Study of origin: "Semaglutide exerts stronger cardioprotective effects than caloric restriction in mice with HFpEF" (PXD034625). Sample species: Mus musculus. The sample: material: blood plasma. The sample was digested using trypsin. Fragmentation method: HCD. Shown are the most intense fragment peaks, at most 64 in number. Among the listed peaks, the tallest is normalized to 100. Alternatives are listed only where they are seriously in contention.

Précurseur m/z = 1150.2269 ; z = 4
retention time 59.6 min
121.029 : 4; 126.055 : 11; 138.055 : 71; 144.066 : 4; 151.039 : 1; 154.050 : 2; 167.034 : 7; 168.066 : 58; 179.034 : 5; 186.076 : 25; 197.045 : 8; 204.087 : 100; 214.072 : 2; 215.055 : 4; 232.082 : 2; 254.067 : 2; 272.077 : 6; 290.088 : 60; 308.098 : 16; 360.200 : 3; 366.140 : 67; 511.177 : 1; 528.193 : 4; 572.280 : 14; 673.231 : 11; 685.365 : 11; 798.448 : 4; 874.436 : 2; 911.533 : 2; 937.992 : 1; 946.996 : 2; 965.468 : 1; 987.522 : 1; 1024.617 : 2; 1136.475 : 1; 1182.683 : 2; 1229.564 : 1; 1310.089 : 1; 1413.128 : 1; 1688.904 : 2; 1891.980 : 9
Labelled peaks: 360.200 [y3 +QGR]; 572.280 [y5 +PD]; 685.365 [y6 +L]; 798.448 [y7 +I]; 911.533 [y8 +L]; 1024.617 [y9 +L]; 1182.683 [y11 +SA]; 874.436 [b9-NH3]; 987.522 [b10-NH3]; 138.055 [HexNAc fragment oxonium]; 144.066 [HexNAc fragment oxonium]; 168.066 [HexNAc-2H2O oxonium]; 186.076 [HexNAc-H2O oxonium]; 204.087 [HexNAc oxonium]; 290.088 [NeuGc-H2O oxonium]; 308.098 [NeuGc oxonium]; 366.140 [HexHexNAc oxonium]; 528.193 [Hex2HexNAc oxonium]; 1688.904 [Y0]; 1891.980 [Y1]
Peptide call: YTGN[+2908.9848]ASALLILPDQGR (0.90)
Modified residues: an N-glycan of composition HexNAc5Hex6NeuGc3 on N4
Elemental formula: C183H297N29O106
Cleavages seen: 7 of 15
Observed mass: 4596.878 Da